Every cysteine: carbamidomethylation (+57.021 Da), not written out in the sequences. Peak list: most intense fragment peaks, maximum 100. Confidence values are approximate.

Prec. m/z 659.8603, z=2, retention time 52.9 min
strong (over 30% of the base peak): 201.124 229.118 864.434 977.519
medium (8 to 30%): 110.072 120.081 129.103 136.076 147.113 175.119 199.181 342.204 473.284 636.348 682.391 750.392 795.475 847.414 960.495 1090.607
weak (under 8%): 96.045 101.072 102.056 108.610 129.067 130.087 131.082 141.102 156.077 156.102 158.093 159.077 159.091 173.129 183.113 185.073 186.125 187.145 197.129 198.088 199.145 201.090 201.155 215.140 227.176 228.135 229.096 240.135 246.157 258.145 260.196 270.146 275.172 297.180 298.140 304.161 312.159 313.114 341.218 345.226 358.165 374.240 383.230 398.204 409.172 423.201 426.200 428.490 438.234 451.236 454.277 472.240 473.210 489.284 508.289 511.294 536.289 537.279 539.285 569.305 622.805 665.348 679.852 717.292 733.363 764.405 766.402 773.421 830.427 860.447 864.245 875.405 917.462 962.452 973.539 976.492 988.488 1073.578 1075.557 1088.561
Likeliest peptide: DLIINNYQVAR, very strong
Mods: none
Formula: C58H95N17O18
Precursor mass error: +1.5 ppm
Explained intensity: 67%
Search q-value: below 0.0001
From protein: Multiple inositol polyphosphate phosphatase 1 (Mipp1, Q9VV72)
Order not shown by the fragments: D1-L2
Ion assignments:
  101.07 imm(Q)
  136.08 imm(Y)
  158.09 y1-NH3
  175.12 y1
  199.18 internal-LI-CO
  201.12 a2
  227.18 internal-LI
  228.14 internal-IN
  229.10 internal-NN
  229.12 b2
  246.16 y2
  341.22 internal-IIN
  342.20 b3
  345.23 y3
  473.28 y4
  636.35 y5
  733.36 y6-NH3
  750.39 y6
  847.41 y7-NH3
  864.43 y7
  960.50 y8-NH3
  977.52 y8
  1090.61 y9

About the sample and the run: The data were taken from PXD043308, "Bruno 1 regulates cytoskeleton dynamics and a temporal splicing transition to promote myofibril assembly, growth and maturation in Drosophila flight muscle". Source species: Drosophila melanogaster. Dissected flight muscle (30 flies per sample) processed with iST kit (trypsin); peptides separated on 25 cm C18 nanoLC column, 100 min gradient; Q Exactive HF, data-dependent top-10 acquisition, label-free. Sample details: material: flight muscle. The proteins were cleaved with trypsin. Spectra from Q Exactive HF, fragmentation method HCD.